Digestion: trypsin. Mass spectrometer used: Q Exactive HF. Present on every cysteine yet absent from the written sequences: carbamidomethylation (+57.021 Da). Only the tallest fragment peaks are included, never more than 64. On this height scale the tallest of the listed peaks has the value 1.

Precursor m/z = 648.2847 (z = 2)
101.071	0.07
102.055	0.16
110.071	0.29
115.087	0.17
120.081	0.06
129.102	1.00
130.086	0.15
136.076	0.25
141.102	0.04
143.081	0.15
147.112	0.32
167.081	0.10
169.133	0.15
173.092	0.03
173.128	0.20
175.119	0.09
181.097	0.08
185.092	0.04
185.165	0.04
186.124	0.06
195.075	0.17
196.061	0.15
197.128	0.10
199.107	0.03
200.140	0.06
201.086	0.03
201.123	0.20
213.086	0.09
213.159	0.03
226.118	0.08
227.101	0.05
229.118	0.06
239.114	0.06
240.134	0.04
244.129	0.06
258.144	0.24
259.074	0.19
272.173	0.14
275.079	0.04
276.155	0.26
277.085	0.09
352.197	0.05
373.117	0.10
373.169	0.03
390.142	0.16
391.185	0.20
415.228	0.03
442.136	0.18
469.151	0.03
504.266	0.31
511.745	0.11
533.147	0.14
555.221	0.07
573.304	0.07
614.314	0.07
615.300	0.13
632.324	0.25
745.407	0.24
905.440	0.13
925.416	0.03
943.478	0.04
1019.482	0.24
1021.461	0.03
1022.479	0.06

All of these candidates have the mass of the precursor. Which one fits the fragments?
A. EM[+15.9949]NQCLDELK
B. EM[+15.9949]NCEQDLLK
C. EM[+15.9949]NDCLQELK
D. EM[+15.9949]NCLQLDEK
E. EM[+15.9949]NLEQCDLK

Answer: D (EM[+15.9949]NCLQLDEK). Matched b and y ion counts: 5 for A, 5 for B, 4 for C, 9 for D and 4 for E.

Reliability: 0.99
Annotated peaks:
m/z 101.07: imm Q
m/z 102.06: a1
m/z 129.10: y1-H2O
m/z 130.09: y1-NH3
m/z 147.11: y1
m/z 213.09: b2-CH4SO
m/z 258.14: y2-H2O
m/z 259.07: b2-H2O
m/z 276.16: y2
m/z 277.09: b2
m/z 373.12: b3-H2O
m/z 373.17: y3-H2O
m/z 391.19: y3
m/z 504.27: y4
m/z 533.15: b4-H2O
m/z 614.31: y5-H2O
m/z 615.30: y5-NH3
m/z 632.32: y5
m/z 745.41: y6
m/z 905.44: y7
m/z 1019.48: y8